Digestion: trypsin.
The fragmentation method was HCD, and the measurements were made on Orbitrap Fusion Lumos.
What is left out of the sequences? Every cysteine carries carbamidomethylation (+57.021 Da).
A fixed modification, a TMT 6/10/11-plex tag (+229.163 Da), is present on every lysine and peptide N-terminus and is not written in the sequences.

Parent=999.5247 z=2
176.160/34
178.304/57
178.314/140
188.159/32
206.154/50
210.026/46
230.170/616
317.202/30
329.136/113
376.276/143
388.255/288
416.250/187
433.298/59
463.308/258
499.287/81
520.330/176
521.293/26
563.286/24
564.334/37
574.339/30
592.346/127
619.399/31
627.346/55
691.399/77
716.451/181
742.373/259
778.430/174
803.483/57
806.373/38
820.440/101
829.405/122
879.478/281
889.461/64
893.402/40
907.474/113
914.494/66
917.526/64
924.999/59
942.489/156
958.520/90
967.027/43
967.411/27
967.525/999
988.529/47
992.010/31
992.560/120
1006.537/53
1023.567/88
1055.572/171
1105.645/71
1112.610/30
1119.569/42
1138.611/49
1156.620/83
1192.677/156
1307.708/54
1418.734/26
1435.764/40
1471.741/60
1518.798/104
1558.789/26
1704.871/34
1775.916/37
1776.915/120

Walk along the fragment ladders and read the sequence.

For the precursor at m/z 999.5247 in charge state 2+, the neutral mass is 1997.035 Da.

With water plus a proton (19.018) as the starting point, the y ladder from the C-terminus reads:
y1 376.276: +357.258 = K(+229.16)
y2 463.308: +87.032 = S
y3 592.346: +129.038 = E
y4 778.430: +186.084 = W
y5 879.478: +101.048 = T
y6 992.560: +113.082 = L/I
y7 1105.645: +113.085 = L/I
y8 1192.677: +87.032 = S
y9 1307.708: +115.031 = D
y10 1435.764: +128.056 = Q
Final y -> MH+: 562.28 = a gap that fits M(+15.99) + W, after taking off the terminal +229.16 (order open)

b ions, from the N-terminus, starting at a proton (1.007):
b1 416.250: +415.243 = W with the terminal +229.16
b2 563.286: +147.036 = M(+15.99)
b4 806.373: +243.087 = a gap that fits D + Q, or E + N, or G + W (order open)
b5 893.402: +87.029 = S
b7 1119.569: +226.167 = possibly L/I + L/I

The matching peptide is WM[+15.9949]QDSLITWESK; 1997.033 Da is its calculated mass. Telling L from I takes more than these masses.

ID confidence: 0.99
Marked peaks:
  376.276 y1 +K
  463.308 y2 +S
  592.346 y3 +E
  778.430 y4 +W
  879.478 y5 +T
  992.560 y6 +I
  1105.645 y7 +L
  1192.677 y8 +S
  1307.708 y9 +D
  1435.764 y10 +Q
  416.250 b1 +W
  563.286 b2 +M[+15.9949]
  806.373 b4 +QD
  893.402 b5 +S
  1119.569 b7 +LI
  574.339 y3-H2O
  1418.734 y10-NH3
  1518.798 y11-CH4SO
  499.287 b2-CH4SO
  627.346 b3-CH4SO
  742.373 b4-CH4SO
  829.405 b5-CH4SO
  942.489 b6-CH4SO
  1055.572 b7-CH4SO
  1156.620 b8-CH4SO
  1471.741 b10-CH4SO
  388.255 a1
  967.525 precursor-CH4SO 2+
  230.170 whole tag